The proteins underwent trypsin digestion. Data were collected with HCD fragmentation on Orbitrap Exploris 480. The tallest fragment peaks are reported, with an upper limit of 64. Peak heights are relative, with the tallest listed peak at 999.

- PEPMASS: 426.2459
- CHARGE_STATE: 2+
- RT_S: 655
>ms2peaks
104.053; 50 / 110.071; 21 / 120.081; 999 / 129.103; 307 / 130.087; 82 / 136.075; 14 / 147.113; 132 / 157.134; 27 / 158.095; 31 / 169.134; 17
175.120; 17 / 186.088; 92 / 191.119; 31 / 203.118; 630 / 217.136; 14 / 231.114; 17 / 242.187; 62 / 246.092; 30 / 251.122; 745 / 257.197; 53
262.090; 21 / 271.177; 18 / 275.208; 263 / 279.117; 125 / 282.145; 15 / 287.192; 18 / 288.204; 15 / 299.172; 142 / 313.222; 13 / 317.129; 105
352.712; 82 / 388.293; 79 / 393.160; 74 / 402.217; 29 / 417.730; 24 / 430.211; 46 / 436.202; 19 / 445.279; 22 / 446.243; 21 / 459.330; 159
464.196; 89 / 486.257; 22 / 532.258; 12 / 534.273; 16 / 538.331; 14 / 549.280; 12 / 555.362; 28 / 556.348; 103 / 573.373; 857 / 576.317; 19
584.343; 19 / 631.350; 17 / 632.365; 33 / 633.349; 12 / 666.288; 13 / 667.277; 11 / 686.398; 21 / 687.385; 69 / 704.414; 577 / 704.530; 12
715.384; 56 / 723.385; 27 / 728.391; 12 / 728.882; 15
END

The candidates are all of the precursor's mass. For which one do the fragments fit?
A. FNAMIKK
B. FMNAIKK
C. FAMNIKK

B; FMNAIKK. Looking at matched b and y ions, we get 6 for A, 11 for B and 6 for C.

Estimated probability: 0.99
Peak identities: {"104.053": "imm. M", "120.081": "imm. F", "129.103": "y1-H2O+", "130.087": "y1-NH3+", "147.113": "y1+", "158.095": "int. NA-CO", "186.088": "int. NA", "242.187": "int. IK", "246.092": "int. MN", "251.122": "a2+", "257.197": "y2-H2O+", "275.208": "y2+", "279.117": "b2+", "287.192": "y5++", "299.172": "int. NAI", "313.222": "int. AIK", "317.129": "int. MNA", "352.712": "y6++", "388.293": "y3+", "393.160": "b3+", "417.730": "prec-NH3++", "430.211": "int. MNAI", "436.202": "a4+", "459.330": "y4+", "464.196": "b4+", "556.348": "y5-NH3+", "573.373": "y5+", "687.385": "y6-NH3+", "704.414": "y6+"}